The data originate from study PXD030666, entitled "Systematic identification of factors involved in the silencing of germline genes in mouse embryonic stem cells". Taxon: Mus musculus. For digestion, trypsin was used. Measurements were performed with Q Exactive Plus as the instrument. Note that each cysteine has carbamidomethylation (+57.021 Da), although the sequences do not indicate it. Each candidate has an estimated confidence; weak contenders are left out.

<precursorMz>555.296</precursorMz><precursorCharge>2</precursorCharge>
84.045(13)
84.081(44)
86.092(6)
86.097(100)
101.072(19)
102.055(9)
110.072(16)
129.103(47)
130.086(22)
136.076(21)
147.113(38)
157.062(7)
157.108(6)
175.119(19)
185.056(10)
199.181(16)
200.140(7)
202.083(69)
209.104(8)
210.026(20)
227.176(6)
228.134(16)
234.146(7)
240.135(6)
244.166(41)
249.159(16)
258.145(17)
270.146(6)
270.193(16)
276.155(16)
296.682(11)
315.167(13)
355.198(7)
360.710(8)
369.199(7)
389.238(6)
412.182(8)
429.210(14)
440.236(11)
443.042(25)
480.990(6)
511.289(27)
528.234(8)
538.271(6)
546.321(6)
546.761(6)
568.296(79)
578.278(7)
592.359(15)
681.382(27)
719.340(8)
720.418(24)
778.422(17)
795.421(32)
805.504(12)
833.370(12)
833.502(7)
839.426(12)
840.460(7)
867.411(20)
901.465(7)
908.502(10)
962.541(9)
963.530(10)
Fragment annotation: 175.119 is y_1; 369.199 is y_3; 440.236 is y_4; 568.296 is y_6; 681.382 is y_7; 795.421 is y_8; 908.502 is y_9; 202.083 is b_2; 315.167 is b_3; 429.210 is b_4; 157.108 is y_1-H2O; 185.056 is b_2-NH3; 412.182 is b_4-NH3; 86.097 is immonium L/I; 110.072 is immonium H
Peptide: SNLNIGAAGHR, almost certain
PTMs: none
Formula: C45H76N18O15
Theoretical neutral mass: 1108.5738 Da
Cleavages seen: 7 of 10
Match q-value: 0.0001
Protein's organism: Mus musculus
Neutral mass: 1108.577 Da
Looks chimeric with: RLPPQQIEK, 2+, precursor 554.83. Ions: 147.113 is y_1; 270.193 is b_2; 276.155 is y_2; 389.238 is y_3; 592.359 is b_5; 720.418 is b_6; 833.502 is b_7; 962.541 is b_8